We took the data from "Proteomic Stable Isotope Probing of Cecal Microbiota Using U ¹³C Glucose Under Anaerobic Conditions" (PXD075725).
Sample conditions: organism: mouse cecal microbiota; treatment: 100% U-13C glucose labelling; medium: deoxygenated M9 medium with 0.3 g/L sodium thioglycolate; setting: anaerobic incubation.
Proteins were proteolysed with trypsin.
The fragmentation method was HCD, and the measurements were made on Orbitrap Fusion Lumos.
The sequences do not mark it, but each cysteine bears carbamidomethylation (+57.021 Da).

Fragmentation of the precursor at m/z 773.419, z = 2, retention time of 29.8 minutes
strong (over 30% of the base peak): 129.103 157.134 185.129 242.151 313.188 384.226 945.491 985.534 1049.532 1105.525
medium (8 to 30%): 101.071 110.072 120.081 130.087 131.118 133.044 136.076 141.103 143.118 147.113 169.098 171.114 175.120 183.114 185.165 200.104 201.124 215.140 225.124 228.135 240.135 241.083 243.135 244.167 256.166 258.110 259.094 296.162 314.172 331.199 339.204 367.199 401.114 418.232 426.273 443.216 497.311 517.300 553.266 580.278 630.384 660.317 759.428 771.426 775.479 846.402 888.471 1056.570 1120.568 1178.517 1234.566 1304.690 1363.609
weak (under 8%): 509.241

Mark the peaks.
147.113: y1+
509.241: y4+
580.278: y5+
1049.532: y10+
1120.568: y11+
1304.690: y13+
242.151: b2+
313.188: b3+
426.273: b4+
497.311: b5+
129.103: y1-H2O+
130.087: y1-NH3+
985.534: y10-CH4SO+
1056.570: y11-CH4SO+
225.124: b2-NH3+
296.162: b3-NH3+
256.166: internal ALA
384.226: internal QALA
101.071: Imm-Q

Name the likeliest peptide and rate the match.
IQALAPSATLAM(+15.99)SQK (confidence 0.99)